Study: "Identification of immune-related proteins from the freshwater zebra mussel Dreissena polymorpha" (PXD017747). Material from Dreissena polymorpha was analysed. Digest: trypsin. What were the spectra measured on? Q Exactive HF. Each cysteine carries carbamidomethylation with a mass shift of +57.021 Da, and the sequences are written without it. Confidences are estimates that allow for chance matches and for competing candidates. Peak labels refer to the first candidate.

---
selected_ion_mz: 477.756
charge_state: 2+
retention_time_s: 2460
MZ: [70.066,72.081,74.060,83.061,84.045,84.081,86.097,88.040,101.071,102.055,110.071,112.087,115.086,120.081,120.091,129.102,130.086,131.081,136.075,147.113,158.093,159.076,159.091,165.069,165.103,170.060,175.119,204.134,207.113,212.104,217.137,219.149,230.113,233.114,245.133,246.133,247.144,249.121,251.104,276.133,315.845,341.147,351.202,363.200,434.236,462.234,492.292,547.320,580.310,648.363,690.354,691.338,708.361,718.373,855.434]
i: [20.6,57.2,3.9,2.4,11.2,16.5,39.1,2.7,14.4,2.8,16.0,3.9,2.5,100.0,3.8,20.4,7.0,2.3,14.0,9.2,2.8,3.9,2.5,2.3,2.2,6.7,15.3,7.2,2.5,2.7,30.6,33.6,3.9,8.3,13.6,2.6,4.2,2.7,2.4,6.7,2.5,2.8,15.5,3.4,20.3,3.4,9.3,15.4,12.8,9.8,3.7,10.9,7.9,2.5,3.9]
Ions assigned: 147.113 (y1), 204.134 (y2), 351.202 (y3), 580.310 (y5), 708.361 (y6), 855.434 (y7), 247.144 (b2), 129.102 (y1-H2O), 130.086 (y1-NH3), 462.234 (y4-NH3), 690.354 (y6-H2O), 691.338 (y6-NH3), 219.149 (a2), 212.104 (int. QT-H2O), 230.113 (int. QT), 276.133 (int. FQ), 72.081 (V immonium), 74.060 (T immonium), 84.045 (Q-NH3 immonium), 84.081 (K-NH3 immonium), 101.071 (Q immonium), 120.081 (F immonium)
Proposed sequence: VFQTQFGK 0.99
Mods: none
Cleavages seen: 6 of 7
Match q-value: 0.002
Protein match: Beta-ureidopropionase (DPMN_001585, A0A9D4RQZ1)
Position in protein: 219-226
Species: Dreissena polymorpha
Likely also present: ASFTIATSR, 2+, precursor 477.26. Ions: 159.076 (b2), 175.119 (y1), 363.200 (y3), 434.236 (y4), 547.320 (y5), 648.363 (y6)